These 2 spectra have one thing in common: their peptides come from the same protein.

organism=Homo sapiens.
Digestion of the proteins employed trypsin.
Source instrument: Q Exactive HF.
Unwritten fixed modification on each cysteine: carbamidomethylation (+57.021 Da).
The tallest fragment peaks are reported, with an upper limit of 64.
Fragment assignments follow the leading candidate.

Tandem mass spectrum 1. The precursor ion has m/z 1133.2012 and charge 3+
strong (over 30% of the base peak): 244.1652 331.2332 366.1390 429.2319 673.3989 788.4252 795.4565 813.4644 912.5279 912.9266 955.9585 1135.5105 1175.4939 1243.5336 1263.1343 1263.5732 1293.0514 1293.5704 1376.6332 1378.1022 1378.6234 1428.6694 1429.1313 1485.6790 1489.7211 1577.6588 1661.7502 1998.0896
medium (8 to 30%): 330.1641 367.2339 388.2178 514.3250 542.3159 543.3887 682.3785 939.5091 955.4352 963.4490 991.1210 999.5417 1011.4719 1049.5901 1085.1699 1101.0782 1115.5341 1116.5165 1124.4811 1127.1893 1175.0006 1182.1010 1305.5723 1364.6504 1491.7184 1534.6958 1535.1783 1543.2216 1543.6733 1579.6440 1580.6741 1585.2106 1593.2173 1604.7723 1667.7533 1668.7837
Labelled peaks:
331.2332	y3 +LAK
673.3989	y6 +RAD
788.4252	y7 +D
1263.5732	y11
1376.6332	y12 +L
1489.7211	y13 +L
1604.7723	y14 +D
1661.7502	y15 +G
1124.4811	y19²⁺
1175.0006	y20²⁺ +T
1243.5336	y21²⁺ +H
1293.0514	y22²⁺ +V
1378.1022	y23²⁺ +K(+42.01)
1593.2173	y27²⁺
429.2319	b4
542.3159	b5 +L
813.4644	b7 +TK(+42.01)
912.5279	b8 +V
1049.5901	b9 +H
1011.4719	b17²⁺
1305.5723	b22²⁺
1116.5165	y10-H2O
795.4565	b7-H2O
514.3250	a5
1127.1893	p-H2O³⁺
330.1641	TDL internal
1175.4939	y20²⁺ isotope
Assignment: LVTDLTK(+42.01)VHTECCHGDLLECADDRADLAK
Probability correct: 0.90
Not ruled out: none close

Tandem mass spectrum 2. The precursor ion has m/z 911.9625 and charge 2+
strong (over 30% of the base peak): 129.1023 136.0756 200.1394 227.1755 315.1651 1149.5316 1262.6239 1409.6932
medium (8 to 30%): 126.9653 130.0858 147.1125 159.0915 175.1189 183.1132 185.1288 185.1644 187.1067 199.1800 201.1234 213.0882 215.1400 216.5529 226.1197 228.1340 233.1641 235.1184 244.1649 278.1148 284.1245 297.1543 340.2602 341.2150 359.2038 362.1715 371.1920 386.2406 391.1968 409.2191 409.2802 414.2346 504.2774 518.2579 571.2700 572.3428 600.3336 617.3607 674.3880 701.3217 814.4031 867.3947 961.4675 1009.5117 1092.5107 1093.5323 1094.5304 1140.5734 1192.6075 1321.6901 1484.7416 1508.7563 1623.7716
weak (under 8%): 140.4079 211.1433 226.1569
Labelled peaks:
175.1189	y1 +R
409.2191	y3 +YA
701.3217	y5 +YE
814.4031	y6 +L
961.4675	y7 +F
1092.5107	y8 +M
1149.5316	y9 +G
1262.6239	y10 +L
1409.6932	y11 +F
1508.7563	y12 +V
1623.7716	y13 +D
200.1394	b2 +AK
315.1651	b3 +D
414.2346	b4 +V
674.3880	b6 +FL
1009.5117	b9 +GMF
183.1132	b2-NH3
297.1543	b3-H2O
386.2406	a4
362.1715	DVF internal
136.0756	Y immonium
Assignment: AKDVFLGMFLYEYAR
Probability correct: 0.99
Not ruled out: none close

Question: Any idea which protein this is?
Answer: Albumin (ALB, P02768).

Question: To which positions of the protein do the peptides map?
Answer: LVTDLTKVHTECCHGDLLECADDRADLAK (258-286), AKDVFLGMFLYEYAR (346-360).

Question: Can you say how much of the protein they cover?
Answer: Sequence coverage is 7% (44 of 609 residues).